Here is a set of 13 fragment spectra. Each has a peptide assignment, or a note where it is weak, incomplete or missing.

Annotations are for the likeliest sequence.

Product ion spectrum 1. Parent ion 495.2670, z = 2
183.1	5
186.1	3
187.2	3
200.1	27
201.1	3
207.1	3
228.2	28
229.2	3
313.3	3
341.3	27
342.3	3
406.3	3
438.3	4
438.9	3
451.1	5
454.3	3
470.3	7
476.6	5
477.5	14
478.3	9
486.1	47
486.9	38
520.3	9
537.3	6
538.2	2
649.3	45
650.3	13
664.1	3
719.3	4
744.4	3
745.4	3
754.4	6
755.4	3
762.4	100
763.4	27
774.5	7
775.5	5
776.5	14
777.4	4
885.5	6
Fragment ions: 406.3 y4+; 520.3 y5+; 649.3 y6+; 762.4 y7+; 438.3 y8++; 228.2 b2+; 341.3 b3+; 470.3 b4+; 186.1 y2-H2O+; 744.4 y7-H2O+; 745.4 y7-NH3+; 200.1 a2+; 313.3 a3+; 486.1 parent-H2O++; 650.3 y6+ isotope; 763.4 y7+ isotope
Leading candidate: NLLENTTGK
How sure: very high

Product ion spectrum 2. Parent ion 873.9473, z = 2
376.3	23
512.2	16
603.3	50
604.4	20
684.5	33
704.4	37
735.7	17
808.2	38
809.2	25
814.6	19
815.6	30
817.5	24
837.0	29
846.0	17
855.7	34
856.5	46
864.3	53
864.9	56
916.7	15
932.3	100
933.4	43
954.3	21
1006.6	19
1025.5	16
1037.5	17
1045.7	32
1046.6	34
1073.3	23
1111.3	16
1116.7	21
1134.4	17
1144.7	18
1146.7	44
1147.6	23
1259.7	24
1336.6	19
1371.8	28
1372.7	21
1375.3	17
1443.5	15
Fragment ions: 376.3 y3+; 603.3 y5+; 704.4 y6+; 817.5 y7+; 1045.7 y9+; 1146.7 y10+; 1259.7 y11+; 815.6 b8+; 1144.7 b11+; 1371.8 b13+; 1025.5 b10-H2O+; 1116.7 a11+; 864.9 parent-H2O++; 604.4 y5+ isotope; 1147.6 y10+ isotope; 1372.7 b13+ isotope
Leading candidate: LDGSDLTLDLTNISNR
How sure: very high

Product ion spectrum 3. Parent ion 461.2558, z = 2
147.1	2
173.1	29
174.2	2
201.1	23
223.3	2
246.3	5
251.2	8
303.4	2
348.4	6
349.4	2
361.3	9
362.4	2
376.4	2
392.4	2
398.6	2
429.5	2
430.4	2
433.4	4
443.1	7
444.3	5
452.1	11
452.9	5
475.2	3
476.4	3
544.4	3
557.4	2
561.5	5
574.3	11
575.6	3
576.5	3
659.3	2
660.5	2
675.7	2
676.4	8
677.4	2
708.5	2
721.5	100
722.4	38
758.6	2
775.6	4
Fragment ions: 246.3 y2+; 361.3 y3+; 574.3 y5+; 721.5 y6+; 201.1 b2+; 348.4 b3+; 561.5 b5+; 676.4 b6+; 775.6 b7+; 557.4 y5-NH3+; 544.4 b5-NH3+; 173.1 a2+; 452.1 parent-H2O++; 362.4 y3+ isotope; 677.4 b6+ isotope; 722.4 y6+ isotope
Leading candidate: SLFNVDVK
How sure: high

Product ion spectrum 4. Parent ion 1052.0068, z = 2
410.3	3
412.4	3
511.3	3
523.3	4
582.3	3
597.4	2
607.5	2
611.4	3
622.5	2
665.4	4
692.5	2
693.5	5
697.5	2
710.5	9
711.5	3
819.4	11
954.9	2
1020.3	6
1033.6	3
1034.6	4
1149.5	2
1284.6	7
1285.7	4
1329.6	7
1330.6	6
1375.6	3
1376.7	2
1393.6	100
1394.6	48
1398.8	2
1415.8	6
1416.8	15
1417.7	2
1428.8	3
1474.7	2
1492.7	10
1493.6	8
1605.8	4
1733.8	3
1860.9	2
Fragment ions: 607.5 y5+; 819.4 y7+; 1149.5 y11+; 1393.6 y13+; 697.5 y13++; 1492.7 y14+; 1605.8 y15+; 1733.8 y16+; 611.4 b6+; 710.5 b7+; 1284.6 b13+; 1375.6 y13-H2O+; 1474.7 y14-H2O+; 692.5 b7-H2O+; 693.5 b7-NH3+; 711.5 b7+ isotope; 1285.7 b13+ isotope; 1394.6 y13+ isotope; 1493.6 y14+ isotope
Leading candidate: AQGIQIVPM(+15.99)GSGEPDFDTPK
How sure: high

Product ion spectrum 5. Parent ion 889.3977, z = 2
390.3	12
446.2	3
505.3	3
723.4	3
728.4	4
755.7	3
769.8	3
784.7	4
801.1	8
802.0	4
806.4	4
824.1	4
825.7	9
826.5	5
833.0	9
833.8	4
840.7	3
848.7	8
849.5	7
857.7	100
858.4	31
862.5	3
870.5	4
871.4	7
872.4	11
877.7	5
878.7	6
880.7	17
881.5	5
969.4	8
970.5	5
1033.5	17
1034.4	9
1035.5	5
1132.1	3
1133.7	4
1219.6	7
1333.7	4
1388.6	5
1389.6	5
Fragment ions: 390.3 y4+; 505.3 y5+; 723.4 y7+; 870.5 y8+; 1033.5 y9+; 1219.6 y11+; 1333.7 y12+; 784.7 y14++; 833.0 y15++; 1388.6 b12+; 728.4 b7-NH3+; 880.7 parent-H2O++; 1034.4 y9+ isotope; 1389.6 b12+ isotope
Leading candidate: LPSFNSVYM(+15.99)M(+15.99)ADSGAR
How sure: very high

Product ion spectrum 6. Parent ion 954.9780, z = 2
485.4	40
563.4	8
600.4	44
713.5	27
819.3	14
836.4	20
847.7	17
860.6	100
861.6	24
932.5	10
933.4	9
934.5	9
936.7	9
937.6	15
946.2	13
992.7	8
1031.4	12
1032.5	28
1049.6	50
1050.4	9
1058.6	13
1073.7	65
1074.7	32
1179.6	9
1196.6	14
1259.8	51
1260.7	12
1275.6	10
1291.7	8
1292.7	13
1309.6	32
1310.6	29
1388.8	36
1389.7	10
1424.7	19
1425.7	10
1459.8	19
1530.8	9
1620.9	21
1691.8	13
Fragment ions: 485.4 y5+; 600.4 y6+; 713.5 y7+; 860.6 y8+; 1073.7 y10+; 1259.8 y11+; 1388.8 y12+; 1459.8 y13+; 1530.8 y14+; 847.7 y15++; 836.4 b7+; 1049.6 b9+; 1196.6 b10+; 1309.6 b11+; 1424.7 b12+; 1620.9 b14+; 1691.8 b15+; 819.3 b7-NH3+; 932.5 b8-H2O+; 1031.4 b9-H2O+; 1032.5 b9-NH3+; 1179.6 b10-NH3+; 1291.7 b11-H2O+; 946.2 parent-H2O++; 861.6 y8+ isotope; 1050.4 b9+ isotope; 1074.7 y10+ isotope; 1260.7 y11+ isotope; 1310.6 b11+ isotope; 1389.7 y12+ isotope; 1425.7 b12+ isotope
Leading candidate: TNYAAEWNVFIDPVAAK
How sure: very high

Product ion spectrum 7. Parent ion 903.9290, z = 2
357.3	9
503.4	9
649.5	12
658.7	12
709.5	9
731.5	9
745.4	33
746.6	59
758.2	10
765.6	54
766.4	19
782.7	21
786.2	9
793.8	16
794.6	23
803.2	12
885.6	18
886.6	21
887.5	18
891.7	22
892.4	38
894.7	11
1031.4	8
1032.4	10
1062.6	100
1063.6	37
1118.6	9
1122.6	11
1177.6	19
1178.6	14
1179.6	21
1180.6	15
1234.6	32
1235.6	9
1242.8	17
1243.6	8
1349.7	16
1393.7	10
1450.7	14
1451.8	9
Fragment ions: 503.4 y4+; 731.5 y6+; 1062.6 y9+; 1177.6 y10+; 1234.6 y11+; 1349.7 y12+; 1450.7 y13+; 782.7 y14++; 357.3 b3+; 745.4 b7+; 1063.6 y9+ isotope; 1178.6 y10+ isotope; 1235.6 y11+ isotope; 1451.8 y13+ isotope
Leading candidate: NELTDGDPSFDLLTNR
How sure: very high

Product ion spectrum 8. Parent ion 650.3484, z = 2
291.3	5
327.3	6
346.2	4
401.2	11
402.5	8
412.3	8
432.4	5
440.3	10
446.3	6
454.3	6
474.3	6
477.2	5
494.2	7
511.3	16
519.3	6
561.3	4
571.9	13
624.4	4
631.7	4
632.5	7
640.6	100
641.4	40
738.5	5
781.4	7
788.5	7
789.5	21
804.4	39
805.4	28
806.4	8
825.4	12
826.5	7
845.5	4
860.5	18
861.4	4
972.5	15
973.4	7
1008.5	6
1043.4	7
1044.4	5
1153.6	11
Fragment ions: 432.4 y4+; 519.3 y5+; 789.5 y8+; 860.5 y9+; 440.3 b4+; 511.3 b5+; 781.4 b8+; 1153.6 b12+; 494.2 b5-NH3+; 412.3 a4+; 861.4 y9+ isotope
Leading candidate: (-17.03)-QTNIAGNVSSVVK
How sure: high

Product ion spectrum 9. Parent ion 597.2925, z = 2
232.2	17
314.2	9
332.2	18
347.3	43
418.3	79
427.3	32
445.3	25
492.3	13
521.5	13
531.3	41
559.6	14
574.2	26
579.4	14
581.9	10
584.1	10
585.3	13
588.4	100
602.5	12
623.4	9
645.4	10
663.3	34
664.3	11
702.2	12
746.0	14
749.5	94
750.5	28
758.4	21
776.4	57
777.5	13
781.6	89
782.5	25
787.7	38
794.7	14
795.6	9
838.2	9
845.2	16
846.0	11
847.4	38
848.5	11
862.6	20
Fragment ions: 232.2 y2+; 347.3 y3+; 418.3 y4+; 531.3 y5+; 602.5 y6+; 749.5 y7+; 862.6 y8+; 332.2 b3+; 445.3 b4+; 663.3 b6+; 776.4 b7+; 847.4 b8+; 314.2 b3-H2O+; 427.3 b4-H2O+; 645.4 b6-H2O+; 758.4 b7-H2O+; 588.4 parent-H2O++; 664.3 b6+ isotope; 750.5 y7+ isotope; 777.5 b7+ isotope; 848.5 b8+ isotope
Leading candidate: DDTLFAIADGR
How sure: very high

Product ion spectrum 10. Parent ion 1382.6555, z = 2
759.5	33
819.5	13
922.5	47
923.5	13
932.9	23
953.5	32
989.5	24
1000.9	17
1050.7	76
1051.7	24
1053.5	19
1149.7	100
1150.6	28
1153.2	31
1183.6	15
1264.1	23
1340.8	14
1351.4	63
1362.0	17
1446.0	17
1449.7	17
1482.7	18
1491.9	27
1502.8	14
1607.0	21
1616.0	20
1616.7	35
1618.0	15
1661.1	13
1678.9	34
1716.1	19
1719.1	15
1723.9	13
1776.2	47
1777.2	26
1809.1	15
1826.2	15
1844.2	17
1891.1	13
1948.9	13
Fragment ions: 759.5 y7+; 922.5 y8+; 1050.7 y10+; 1149.7 y11+; 1719.1 y16+; 1776.2 y17+; 1891.1 y18+; 989.5 b11+; 1502.8 b16+; 1616.0 b17+; 923.5 y8+ isotope; 1051.7 y10+ isotope; 1150.6 y11+ isotope; 1777.2 y17+ isotope
Leading candidate: SVSSAGDVNGDGLDDLIVGAYQADPNSK
How sure: moderate
Close rivals: SVSSAGDVNGDGLDDLIVGAYKADPNSK - very low

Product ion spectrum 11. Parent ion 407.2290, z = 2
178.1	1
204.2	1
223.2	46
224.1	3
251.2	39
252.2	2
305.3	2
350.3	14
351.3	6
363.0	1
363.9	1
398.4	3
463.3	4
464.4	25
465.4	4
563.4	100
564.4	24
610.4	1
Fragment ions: 204.2 y2+; 351.3 y3+; 464.4 y4+; 563.4 y5+; 251.2 b2+; 350.3 b3+; 463.3 b4+; 610.4 b5+; 223.2 a2+; 398.4 parent-H2O++; 465.4 y4+ isotope; 564.4 y5+ isotope
Leading candidate: SYVIFGK
How sure: low
Close rivals: SYVLFGK - low

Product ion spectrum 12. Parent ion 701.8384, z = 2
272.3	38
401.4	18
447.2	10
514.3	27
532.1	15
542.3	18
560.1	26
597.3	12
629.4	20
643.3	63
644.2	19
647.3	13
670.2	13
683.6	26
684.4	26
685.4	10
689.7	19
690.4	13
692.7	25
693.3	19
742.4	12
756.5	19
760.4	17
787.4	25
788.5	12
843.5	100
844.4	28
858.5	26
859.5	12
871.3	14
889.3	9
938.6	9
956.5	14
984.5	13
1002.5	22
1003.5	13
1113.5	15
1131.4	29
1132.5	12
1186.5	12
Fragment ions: 272.3 y2+; 401.4 y3+; 514.3 y4+; 643.3 y5+; 756.5 y6+; 843.5 y7+; 956.5 y8+; 1186.5 y10+; 447.2 b4+; 560.1 b5+; 647.3 b6+; 760.4 b7+; 889.3 b8+; 1002.5 b9+; 1131.4 b10+; 938.6 y8-H2O+; 542.3 b5-H2O+; 629.4 b6-H2O+; 742.4 b7-H2O+; 871.3 b8-H2O+; 984.5 b9-H2O+; 1113.5 b10-H2O+; 532.1 a5+; 692.7 parent-H2O++; 644.2 y5+ isotope; 844.4 y7+ isotope; 1003.5 b9+ isotope; 1132.5 b10+ isotope
Leading candidate: SEDDISIELEPR
How sure: very high

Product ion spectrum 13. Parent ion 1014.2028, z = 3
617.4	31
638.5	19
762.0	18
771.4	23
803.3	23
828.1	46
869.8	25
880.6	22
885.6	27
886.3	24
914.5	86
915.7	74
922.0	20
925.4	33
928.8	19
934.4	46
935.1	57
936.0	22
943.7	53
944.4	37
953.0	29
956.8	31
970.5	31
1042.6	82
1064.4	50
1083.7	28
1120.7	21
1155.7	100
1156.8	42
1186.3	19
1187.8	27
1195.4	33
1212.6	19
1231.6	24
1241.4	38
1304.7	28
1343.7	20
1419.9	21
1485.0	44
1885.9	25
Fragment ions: 617.4 y5+; 914.5 y8+; 1042.6 y9+; 1155.7 y10+; 970.5 y17++; 1343.7 b13+; 1885.9 b18+; 943.7 b18++; 1064.4 b20++; 1212.6 b23++ or b12-H2O+; 1156.8 y10+ isotope
Leading candidate: ITGNDADDKTAQITINTIIQPTVNLTNR
How sure: low

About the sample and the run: Species listed for the study: Bathymodiolus thermophilus and Bathymodiolus azoricus. Recorded for this sample: material: gill tissue. The proteins underwent trypsin digestion. Fragment m/z values are accurate only to about 0.5.